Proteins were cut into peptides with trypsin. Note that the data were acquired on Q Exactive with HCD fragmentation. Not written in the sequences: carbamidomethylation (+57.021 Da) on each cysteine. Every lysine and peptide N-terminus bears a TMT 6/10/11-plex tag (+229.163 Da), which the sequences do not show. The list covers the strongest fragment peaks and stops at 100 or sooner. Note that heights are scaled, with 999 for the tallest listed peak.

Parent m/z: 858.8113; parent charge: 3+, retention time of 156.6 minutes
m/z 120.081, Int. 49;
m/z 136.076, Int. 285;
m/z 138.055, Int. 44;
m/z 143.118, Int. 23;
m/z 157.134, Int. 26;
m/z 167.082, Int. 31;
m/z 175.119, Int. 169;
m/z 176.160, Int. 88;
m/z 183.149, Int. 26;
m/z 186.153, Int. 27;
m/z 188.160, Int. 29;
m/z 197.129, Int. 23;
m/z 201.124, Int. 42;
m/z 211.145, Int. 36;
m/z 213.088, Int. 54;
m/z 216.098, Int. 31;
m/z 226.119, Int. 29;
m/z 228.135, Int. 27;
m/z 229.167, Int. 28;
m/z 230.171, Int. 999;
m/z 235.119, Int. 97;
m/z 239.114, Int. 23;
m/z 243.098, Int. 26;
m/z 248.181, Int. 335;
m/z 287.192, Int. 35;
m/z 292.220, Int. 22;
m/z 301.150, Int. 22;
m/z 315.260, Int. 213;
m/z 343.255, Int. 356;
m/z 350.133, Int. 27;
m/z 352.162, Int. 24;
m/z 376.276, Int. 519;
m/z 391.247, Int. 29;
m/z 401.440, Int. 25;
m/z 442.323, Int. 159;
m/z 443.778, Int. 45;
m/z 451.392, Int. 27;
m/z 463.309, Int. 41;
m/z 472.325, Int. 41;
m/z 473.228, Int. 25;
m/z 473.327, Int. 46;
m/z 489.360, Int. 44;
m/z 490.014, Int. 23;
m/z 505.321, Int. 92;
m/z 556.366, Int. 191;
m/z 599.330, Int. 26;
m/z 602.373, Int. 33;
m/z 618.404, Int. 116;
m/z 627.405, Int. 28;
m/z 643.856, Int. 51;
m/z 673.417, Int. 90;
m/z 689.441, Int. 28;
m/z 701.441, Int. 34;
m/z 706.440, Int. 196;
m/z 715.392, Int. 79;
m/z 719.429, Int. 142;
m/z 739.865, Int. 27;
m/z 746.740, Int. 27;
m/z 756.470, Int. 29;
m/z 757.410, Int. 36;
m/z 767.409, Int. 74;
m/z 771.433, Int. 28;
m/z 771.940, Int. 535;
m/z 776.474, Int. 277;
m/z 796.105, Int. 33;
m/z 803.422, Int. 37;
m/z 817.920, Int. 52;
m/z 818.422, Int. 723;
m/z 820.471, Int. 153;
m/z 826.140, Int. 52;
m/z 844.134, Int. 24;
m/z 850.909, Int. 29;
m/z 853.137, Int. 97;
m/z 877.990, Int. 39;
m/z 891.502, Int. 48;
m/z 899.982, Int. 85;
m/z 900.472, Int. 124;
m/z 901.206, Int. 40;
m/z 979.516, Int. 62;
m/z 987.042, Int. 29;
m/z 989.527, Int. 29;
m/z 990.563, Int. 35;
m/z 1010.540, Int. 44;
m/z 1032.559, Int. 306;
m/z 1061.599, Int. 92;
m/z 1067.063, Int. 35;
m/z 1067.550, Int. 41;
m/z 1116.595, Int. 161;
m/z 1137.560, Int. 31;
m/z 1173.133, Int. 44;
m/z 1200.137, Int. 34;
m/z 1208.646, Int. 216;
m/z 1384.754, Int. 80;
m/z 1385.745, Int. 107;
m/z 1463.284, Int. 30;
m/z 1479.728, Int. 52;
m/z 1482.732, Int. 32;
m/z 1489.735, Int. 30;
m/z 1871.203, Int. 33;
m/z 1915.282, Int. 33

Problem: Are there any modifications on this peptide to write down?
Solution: No modification to report.

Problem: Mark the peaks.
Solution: tag ion = 230.171; y12++ = 771.940; y1 = 376.276; b1 = 343.255; b7 = 1032.559; immonium Y = 136.076; y5 = 776.474; a1 = 315.260; b3 = 556.366; y18++ = 1116.595; b2 = 442.323; b5 = 820.471; b4 = 719.429; y3 = 618.404; p-NH3+++ = 853.137; y2 = 505.321; y8 = 1061.599; b14++ = 899.982; y11++ = 715.392; int(PD) = 213.088; y6 = 891.502; y14++ = 877.990; b11++ = 757.410; int(LP) = 211.145; y7 = 990.563; y17++ = 1067.063; y4 = 689.441; int(LP-CO) = 183.149

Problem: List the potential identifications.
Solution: {"IVNYTPDLPRDAVDSAIEK": 0.99}